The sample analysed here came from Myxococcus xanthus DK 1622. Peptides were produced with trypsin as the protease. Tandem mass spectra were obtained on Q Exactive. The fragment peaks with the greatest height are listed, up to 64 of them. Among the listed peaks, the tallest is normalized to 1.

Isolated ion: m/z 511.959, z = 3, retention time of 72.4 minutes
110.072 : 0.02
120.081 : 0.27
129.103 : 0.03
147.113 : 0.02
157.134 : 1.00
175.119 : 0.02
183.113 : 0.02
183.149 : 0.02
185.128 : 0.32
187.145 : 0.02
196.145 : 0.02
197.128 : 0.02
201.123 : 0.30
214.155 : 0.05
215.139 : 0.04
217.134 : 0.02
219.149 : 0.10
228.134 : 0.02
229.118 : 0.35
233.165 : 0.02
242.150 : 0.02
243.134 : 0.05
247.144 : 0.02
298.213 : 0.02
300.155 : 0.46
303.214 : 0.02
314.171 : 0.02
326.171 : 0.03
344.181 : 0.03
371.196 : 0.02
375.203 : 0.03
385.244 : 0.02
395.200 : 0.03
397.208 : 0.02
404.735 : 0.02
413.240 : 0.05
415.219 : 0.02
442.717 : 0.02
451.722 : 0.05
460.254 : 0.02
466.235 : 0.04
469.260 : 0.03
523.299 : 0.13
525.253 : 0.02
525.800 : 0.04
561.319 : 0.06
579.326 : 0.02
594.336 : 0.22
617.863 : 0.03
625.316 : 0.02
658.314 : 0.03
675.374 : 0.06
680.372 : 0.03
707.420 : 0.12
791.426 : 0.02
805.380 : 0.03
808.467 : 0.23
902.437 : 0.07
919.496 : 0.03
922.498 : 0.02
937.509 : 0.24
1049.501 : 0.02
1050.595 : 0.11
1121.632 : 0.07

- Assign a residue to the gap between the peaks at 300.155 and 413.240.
  The gap amounts to 113.085; the matching residue is leucine or isoleucine (L/I) at residue mass 113.084.

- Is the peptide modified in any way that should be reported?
  No modification to report.

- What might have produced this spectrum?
  AIDLALETLAGYRK
Reliability: 99%

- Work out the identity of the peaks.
  m/z 147.113: y1
m/z 303.214: y2
m/z 523.299: y4
m/z 594.336: y5
m/z 707.420: y6
m/z 808.467: y7
m/z 404.735: y7++
m/z 937.509: y8
m/z 469.260: y8++
m/z 1050.595: y9
m/z 525.800: y9++
m/z 1121.632: y10
m/z 561.319: y10++
m/z 617.863: y11++
m/z 675.374: y12++
m/z 185.128: b2
m/z 300.155: b3
m/z 413.240: b4
m/z 129.103: y1-H2O
m/z 919.496: y8-H2O
m/z 460.254: y8-H2O++
m/z 157.134: a2
m/z 385.244: a4
m/z 187.145: int TL-CO
m/z 197.128: int TL-H2O
m/z 201.123: int ID-CO
m/z 215.139: int TL
m/z 229.118: int ID
m/z 242.150: int LAG
m/z 243.134: int LE
m/z 298.213: int LAL
m/z 314.171: int ALE
m/z 326.171: int LET-H2O
m/z 344.181: int LET
m/z 415.219: int ALET